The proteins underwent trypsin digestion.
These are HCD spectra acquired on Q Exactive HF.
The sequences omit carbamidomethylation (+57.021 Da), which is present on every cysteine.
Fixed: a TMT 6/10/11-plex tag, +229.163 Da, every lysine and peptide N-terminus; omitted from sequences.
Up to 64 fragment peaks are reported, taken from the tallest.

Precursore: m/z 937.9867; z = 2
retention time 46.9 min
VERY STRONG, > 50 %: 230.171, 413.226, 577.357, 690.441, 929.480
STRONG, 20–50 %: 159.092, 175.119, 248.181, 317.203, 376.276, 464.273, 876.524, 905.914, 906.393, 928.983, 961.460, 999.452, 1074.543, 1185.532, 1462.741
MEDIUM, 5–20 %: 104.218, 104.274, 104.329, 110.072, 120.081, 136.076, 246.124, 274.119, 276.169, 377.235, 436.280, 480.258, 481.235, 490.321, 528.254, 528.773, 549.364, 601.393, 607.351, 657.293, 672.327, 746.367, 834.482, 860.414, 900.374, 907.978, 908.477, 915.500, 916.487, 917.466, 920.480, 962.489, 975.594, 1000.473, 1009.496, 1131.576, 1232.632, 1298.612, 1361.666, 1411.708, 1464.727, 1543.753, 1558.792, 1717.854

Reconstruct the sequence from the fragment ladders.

The 2+ precursor ion, m/z 937.9867, has neutral mass 1873.959 Da.

y ions, from the C-terminus, starting at water plus a proton (19.018):
y1 175.119: +156.101 = R
y2 276.169: +101.050 = T
y3 413.226: +137.057 = H
y4 528.254: +115.028 = D
y5 657.293: +129.039 = E
y7 900.374: +243.081 = a gap that may be D + Q, or E + N, or G + W (this step gives no order)
y8 999.452: +99.078 = V
y9 1185.532: +186.080 = W
y10 1298.612: +113.080 = L/I
y11 1411.708: +113.096 = L/I
y12 1558.792: +147.084 = F
Gap between the last y ion and the whole peptide (MH+): 316.17 = S with the terminal +229.16

Beginning at a proton (1.007), read the b ions from the N-terminus:
b1 317.203: +316.196 = S with the terminal +229.16
b2 464.273: +147.070 = F
b3 577.357: +113.084 = L/I
b4 690.441: +113.084 = L/I
b5 876.524: +186.083 = W
b6 975.594: +99.070 = V
b 1462.741: +487.147 = a stretch of undetermined residues
The last b ion falls 394.21 short of MH+ minus water, which corresponds to a stretch of undetermined residues

Combined: SFLLWV[gap 243.081]EDHTR. These steps give only the mass of each gap. L stands for leucine or isoleucine, which have the same mass.

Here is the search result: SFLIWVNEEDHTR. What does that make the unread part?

243.081 = NE (calculated 243.086)
Calculated mass 1873.953 Da; observed 1873.959 Da.

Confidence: firm
Fragment annotation: 413.226 [y3], 230.171 [intact tag], 577.357 [b3], 929.480 [precursor-NH3 2+], 690.441 [b4], 1185.532 [y9], 175.119 [y1], 159.092 [immonium W], 464.273 [b2], 928.983 [precursor-H2O 2+], 317.203 [b1], 1462.741 [b10], 999.452 [y8], 876.524 [b5], 110.072 [immonium H], 1298.612 [y10], 900.374 [y7], 528.254 [y4], 975.594 [b6], 657.293 [y5], 120.081 [immonium F], 549.364 [a3], 1411.708 [y11], 436.280 [a2], 276.169 [y2], 1558.792 [y12]